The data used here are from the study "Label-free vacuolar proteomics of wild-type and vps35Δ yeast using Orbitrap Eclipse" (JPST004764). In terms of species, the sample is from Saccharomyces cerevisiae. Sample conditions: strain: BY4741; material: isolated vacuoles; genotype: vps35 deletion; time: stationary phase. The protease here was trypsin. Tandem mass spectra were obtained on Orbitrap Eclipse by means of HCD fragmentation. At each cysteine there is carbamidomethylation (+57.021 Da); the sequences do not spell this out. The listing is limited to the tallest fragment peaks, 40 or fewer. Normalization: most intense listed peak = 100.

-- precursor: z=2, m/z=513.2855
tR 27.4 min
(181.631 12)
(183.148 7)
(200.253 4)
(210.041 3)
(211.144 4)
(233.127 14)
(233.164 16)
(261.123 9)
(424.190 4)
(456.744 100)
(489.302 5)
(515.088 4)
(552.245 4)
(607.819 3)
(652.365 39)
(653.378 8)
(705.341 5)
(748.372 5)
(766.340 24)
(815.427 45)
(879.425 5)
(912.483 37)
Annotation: 489.302 y4 | 652.365 y5 | 815.427 y6 | 912.483 y7 | 456.744 y7(2+) | 211.144 b2 | 748.372 b6-18 | 183.148 a2 | 233.127 internal PY-28 | 261.123 internal PY | 552.245 internal PYYQ
Interpretation: IPYYQTIK (prob. 99%)
PTMs: none
Molecular formula: C50H76N10O13
Theoretical neutral mass: 1024.5593 Da
Error: -2.8 ppm
Share of listed intensity explained: 75%
Bonds covered: 4 of 7
Source protein: Uncharacterized oxidoreductase YNL181W (PBR1, P53878)
Position in protein: 17-24
Species: Saccharomyces cerevisiae
Observed mass: 1024.556 Da
Order not shown by the fragments: Q5-K8